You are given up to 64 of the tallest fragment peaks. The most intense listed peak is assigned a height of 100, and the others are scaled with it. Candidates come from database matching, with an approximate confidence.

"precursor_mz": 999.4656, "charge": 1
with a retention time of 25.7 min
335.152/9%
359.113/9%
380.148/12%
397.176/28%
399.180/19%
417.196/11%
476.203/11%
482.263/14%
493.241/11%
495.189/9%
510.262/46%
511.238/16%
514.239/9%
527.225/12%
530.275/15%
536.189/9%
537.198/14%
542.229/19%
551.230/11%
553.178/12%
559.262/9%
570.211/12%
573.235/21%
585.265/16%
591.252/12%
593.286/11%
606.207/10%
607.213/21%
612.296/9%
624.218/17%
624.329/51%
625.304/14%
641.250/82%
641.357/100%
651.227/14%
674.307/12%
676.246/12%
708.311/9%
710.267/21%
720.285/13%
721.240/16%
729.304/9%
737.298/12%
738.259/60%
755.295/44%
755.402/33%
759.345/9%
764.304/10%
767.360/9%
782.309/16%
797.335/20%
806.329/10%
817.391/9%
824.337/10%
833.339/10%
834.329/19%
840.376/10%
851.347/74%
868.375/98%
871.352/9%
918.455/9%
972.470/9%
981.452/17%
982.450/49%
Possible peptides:
* DENPNANLL 0.99
PTMs: none
Molecular formula: C41H66N12O17
Calculated mass: 998.4669 Da
Precursor mass error: -8.6 ppm
Bond coverage: 6 of 8
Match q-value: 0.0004
Fragment ions:
359.113 b3
397.176 NPNA internal
510.262 PNANL internal
553.178 b5-NH3
570.211 b5
624.218 b6-NH3
624.329 y6-NH3
641.250 b6
641.357 y6
738.259 b7-NH3
755.295 b7
755.402 y7
840.376 a8
851.347 b8-NH3
868.375 b8
981.452 p-H2O
982.450 p-NH3

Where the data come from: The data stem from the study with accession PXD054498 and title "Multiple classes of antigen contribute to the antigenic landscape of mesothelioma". Material from Homo sapiens was analysed. Sample details: material: pleural effusion cells; clinical group: epithelioid malignant pleural mesothelioma; extract: HLA class I peptides (W6/32 immunoprecipitation). Digestion protocol: none (no protease). Instrument = Bruker Daltonics timsTOF series.